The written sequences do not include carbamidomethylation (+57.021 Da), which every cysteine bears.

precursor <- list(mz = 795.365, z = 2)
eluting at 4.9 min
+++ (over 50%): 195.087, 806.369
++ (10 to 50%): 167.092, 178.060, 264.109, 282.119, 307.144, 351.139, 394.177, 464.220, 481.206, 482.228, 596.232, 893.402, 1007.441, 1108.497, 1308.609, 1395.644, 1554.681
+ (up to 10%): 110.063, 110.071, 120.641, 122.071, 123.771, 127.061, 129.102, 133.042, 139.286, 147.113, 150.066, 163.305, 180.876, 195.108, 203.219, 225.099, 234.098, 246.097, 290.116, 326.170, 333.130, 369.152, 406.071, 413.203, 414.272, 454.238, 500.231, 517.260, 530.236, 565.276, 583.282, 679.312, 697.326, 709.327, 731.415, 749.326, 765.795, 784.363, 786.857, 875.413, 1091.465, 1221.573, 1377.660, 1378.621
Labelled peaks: 147.113 -> y(1) +K, 307.144 -> y(2) +C, 394.177 -> y(3) +S, 481.206 -> y(4) +S, 596.232 -> y(5) +D, 709.327 -> y(6) +L, 806.369 -> y(7) +P, 893.402 -> y(8) +S, 1007.441 -> y(9) +N, 1108.497 -> y(10) +T, 1221.573 -> y(11) +L, 1308.609 -> y(12) +S, 1395.644 -> y(13) +S, 195.087 -> b(2) +GH, 282.119 -> b(3) +S, 369.152 -> b(4) +S, 482.228 -> b(5) +L, 583.282 -> b(6) +T, 697.326 -> b(7) +N, 784.363 -> b(8) +S, 129.102 -> y(1)-H2O, 290.116 -> y(2)-NH3, 1091.465 -> y(10)-NH3, 1378.621 -> y(13)-NH3, 264.109 -> b(3)-H2O, 351.139 -> b(4)-H2O, 464.220 -> b(5)-H2O, 565.276 -> b(6)-H2O, 679.312 -> b(7)-H2O, 167.092 -> a(2), 454.238 -> a(5), 786.857 -> precursor-NH3(2+), 225.099 -> int. HS, 326.170 -> int. PLD, 413.203 -> int. SPLD, 500.231 -> int. PLDSS, 110.071 -> imm H, 133.042 -> imm C(cam)
Peptide candidates:
1) GHSSLTNSPLDSSCK, secure
Calculated mass: 1588.7151 Da; Measured neutral mass: 1588.715 Da

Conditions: Recorded for this sample: material: cells. The sample was digested using trypsin. Acquired on Orbitrap Fusion Lumos.